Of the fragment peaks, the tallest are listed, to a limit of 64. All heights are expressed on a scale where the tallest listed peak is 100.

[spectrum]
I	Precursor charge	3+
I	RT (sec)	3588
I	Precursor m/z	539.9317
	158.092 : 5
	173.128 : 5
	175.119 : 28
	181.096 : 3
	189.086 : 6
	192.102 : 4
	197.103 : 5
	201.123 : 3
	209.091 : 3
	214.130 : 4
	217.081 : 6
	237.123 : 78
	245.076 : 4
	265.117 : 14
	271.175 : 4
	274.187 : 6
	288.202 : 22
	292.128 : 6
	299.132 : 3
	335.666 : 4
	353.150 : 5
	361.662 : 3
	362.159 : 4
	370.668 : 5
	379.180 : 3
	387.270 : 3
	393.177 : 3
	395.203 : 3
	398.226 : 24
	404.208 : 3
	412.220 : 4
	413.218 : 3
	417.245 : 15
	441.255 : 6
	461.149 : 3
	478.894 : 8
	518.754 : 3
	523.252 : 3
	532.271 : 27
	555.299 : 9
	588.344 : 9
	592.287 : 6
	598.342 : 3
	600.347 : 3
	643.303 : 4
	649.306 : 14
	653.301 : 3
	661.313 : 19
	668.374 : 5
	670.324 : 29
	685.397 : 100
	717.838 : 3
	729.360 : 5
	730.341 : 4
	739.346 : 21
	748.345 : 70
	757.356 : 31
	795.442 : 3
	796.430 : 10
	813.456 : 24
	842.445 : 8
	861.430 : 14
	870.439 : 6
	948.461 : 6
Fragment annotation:
175.119: y1 +R
288.202: y2 +I
417.245: y3 +E
532.271: y4 +D
661.313: y5 +E
748.345: y6 +S
861.430: y7 +L
948.461: y8 +S
214.130: b2 +GR
441.255: b4 +LN
555.299: b5 +N
670.324: b6 +D
335.666: b6++
757.356: b7 +S
379.180: b7++
870.439: b8 +L
158.092: y1-NH3
271.175: y2-NH3
643.303: y5-H2O
730.341: y6-H2O
197.103: b2-NH3
653.301: b6-NH3
739.346: b7-H2O
370.668: b7-NH3++
729.360: a7
842.445: a8
173.128: internal SL-CO
189.086: internal SE-CO
201.123: internal SL
217.081: internal SE
245.076: internal ED
461.149: internal SEDE
Call: GRLNNDSLSEDEIR (confidence 0.99)
Modified residues: none
Molecular formula: C64H108N22O27
Explained intensity: 51%
Protein's organism: Ruegeria pomeroyi
Precursor neutral mass: 1616.773 Da
Residues the ladder does not order: G1-R2, L3-N4
Likely co-fragmented peptide: TYQPSNLVR [z=2] - b2 265.117, y2 274.187, y3 387.270, b3 393.177, y5 588.344, y6 685.397, y7 813.456

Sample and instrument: Species listed for the study: Alteromonas macleodii and Ruegeria pomeroyi DSS-3. The sample was digested using trypsin. Tandem mass spectra were obtained on Orbitrap Fusion.